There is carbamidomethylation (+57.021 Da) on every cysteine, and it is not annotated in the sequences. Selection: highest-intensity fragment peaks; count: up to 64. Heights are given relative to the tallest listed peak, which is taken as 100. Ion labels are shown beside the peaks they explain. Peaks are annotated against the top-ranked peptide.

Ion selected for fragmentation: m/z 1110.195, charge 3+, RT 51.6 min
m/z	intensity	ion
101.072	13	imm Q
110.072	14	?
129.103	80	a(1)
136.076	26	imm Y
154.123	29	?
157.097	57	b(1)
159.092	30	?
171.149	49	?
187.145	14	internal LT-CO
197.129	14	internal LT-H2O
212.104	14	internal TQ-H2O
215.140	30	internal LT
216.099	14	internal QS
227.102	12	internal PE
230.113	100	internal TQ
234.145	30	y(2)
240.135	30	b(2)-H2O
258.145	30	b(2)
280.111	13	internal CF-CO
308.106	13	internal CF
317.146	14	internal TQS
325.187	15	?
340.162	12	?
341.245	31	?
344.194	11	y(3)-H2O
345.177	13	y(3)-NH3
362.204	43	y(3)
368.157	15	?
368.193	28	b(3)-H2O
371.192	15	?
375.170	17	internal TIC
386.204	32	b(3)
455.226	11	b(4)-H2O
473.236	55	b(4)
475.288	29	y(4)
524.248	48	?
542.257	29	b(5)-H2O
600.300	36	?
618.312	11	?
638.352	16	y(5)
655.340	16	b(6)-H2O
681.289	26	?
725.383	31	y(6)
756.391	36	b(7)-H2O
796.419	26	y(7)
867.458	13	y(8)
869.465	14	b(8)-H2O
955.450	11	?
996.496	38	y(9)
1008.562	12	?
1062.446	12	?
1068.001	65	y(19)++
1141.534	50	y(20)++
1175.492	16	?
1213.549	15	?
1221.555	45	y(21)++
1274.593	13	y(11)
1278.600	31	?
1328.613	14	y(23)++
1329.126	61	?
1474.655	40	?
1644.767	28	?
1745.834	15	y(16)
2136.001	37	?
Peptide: [Carbamyl]-ITQSSLTICFPEYTGANKYDEAASYIQSK
Probability: 0.85
PTMs: carbamylation on the N-terminus
Elemental formula: C146H222N36O51S
Calculated monoisotopic mass: 3327.5605 Da
Explained intensity: 66%
Protein: Guanine nucleotide-binding protein G(i) subunit alpha-2 (Gnai2, P08752)
Protein positions: 279-307
Taxon: Mus musculus

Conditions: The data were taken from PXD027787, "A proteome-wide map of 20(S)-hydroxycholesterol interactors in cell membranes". Sample source (organism): Mus musculus. Sample conditions: strain: NIH3T3; material: cell lysate; extract: biotinylated 20(S)-hydroxycholesterol probe pulldown. Digestion protease: trypsin. Fragment ions were generated by HCD.